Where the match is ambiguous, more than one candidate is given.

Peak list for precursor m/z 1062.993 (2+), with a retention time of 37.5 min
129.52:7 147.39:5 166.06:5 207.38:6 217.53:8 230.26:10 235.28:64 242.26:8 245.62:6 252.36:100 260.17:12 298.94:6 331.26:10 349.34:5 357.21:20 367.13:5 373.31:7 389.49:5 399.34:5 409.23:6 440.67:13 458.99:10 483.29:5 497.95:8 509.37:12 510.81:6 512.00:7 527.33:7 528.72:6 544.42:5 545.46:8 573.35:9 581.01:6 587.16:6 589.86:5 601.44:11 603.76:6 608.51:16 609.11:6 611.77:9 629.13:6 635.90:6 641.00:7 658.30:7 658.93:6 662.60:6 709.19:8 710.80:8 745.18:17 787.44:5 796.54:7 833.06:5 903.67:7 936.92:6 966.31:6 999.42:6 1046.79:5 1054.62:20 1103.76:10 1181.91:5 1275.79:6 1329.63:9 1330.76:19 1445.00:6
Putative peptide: NHPGSDTSPEAEASSGGGGVALK
Estimated confidence: 99%
Modified residues: none
Molecular formula: C86H137N27O36
Monoisotopic mass: 2123.9720 Da
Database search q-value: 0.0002
Taxon: Mus musculus
Precursor neutral mass: 2123.971 Da
Stretches of unproven order: N1-H2, G4-S8, P9-E10, A11-E12, A13-S14, G18-A21
Peak identities: {"147.39": "y1", "260.17": "y2", "544.42": "y6", "601.44": "y7", "658.30": "y8", "745.18": "y9", "903.67": "y11", "1103.76": "y13", "1329.63": "y15", "252.36": "b2", "349.34": "b3", "796.54": "b8", "611.77": "b12²⁺", "242.26": "y2-H2O", "527.33": "y6-NH3", "235.28": "b2-NH3 or y5-H2O²⁺", "331.26": "y3 or b3-H2O", "709.19": "b7 or y16²⁺"}

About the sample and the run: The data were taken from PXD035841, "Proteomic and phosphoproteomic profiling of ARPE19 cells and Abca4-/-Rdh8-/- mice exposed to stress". Organisms in this study: Homo sapiens and Mus musculus. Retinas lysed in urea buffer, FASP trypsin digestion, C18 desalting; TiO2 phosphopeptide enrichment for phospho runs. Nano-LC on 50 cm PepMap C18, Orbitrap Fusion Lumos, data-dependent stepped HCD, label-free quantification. Proteolysis was carried out with trypsin. Tandem mass spectra were obtained on Orbitrap Fusion Lumos by means of HCD fragmentation. Fragments were measured at unit resolution, so match them within 0.5 m/z.